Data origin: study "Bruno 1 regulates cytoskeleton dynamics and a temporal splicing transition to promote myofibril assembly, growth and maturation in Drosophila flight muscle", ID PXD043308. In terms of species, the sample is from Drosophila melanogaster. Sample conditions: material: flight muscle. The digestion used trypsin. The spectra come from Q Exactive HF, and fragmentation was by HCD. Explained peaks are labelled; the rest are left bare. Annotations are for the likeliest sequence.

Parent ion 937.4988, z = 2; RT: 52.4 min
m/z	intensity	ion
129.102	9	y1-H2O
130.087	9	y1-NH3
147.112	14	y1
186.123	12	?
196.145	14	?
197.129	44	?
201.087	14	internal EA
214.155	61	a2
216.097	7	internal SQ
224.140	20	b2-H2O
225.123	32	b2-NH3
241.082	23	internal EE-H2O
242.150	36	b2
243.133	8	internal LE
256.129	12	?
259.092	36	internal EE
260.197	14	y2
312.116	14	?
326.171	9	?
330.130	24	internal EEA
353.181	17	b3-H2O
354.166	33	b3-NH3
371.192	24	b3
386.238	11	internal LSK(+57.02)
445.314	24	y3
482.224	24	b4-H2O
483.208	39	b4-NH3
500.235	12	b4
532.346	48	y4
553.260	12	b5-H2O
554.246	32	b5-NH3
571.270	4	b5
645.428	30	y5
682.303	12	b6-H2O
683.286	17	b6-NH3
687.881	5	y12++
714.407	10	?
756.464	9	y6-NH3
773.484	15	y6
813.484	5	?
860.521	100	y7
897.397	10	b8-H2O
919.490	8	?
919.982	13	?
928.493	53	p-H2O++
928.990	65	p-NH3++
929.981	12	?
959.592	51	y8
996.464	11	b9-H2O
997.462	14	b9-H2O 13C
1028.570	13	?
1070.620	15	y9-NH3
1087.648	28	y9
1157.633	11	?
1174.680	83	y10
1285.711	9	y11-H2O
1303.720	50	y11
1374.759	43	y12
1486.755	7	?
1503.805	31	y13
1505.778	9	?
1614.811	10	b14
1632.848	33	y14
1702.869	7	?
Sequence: QLEEAESQVSQLSK(+57.02)IK (fairly high)
Calculated monoisotopic mass: 1872.9793 Da
Precursor mass error: +2.0 ppm
Explained intensity: 86%
Cleavages seen: 14 of 15
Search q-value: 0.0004
Precursor neutral mass: 1872.983 Da